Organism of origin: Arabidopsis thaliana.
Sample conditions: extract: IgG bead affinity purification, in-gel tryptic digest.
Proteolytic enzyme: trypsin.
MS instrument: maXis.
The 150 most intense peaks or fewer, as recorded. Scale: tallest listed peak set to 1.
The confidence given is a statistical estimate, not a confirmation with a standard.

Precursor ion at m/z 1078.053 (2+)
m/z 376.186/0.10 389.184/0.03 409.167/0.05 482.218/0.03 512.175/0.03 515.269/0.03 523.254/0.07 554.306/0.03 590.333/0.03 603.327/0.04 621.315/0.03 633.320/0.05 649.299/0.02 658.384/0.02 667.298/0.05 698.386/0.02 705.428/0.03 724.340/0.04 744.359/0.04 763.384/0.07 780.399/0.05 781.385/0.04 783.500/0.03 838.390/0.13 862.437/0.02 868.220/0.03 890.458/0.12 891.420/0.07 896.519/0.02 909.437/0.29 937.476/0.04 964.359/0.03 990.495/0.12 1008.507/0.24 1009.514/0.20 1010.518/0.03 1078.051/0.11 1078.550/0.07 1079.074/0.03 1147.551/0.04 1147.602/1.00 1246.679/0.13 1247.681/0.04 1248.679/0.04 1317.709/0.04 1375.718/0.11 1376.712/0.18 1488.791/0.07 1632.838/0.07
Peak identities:
838.390: y7
937.476: y8
1147.602: y10
1246.679: y11
1375.718: y12
1488.791: y13
1632.838: y15
890.458: y16++
376.186: b3
523.254: b4
667.298: b6
780.399: b7
909.437: b8
1008.507: b9
1317.709: b12
649.299: b6-H2O
891.420: b8-H2O
990.495: b9-H2O
1078.051: prec++
1009.514: b9 M+1
1010.518: b9 M+2
1078.550: prec++ M+1
1247.681: y11 M+1
1248.679: y11 M+2
1376.712: y12 M+1
Call: DFLFGSLEVPLVNM(+15.99)ETSLK - good, 90%
Mods: oxidation on M14 | Matched intensity: 81% | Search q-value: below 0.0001 | Source protein: Coatomer subunit gamma (At4g34450, Q0WW26) | Observed mass: 2154.091 Da | Stretches of unproven order: D1-L3, G5-S6, P10-L11, N13-K19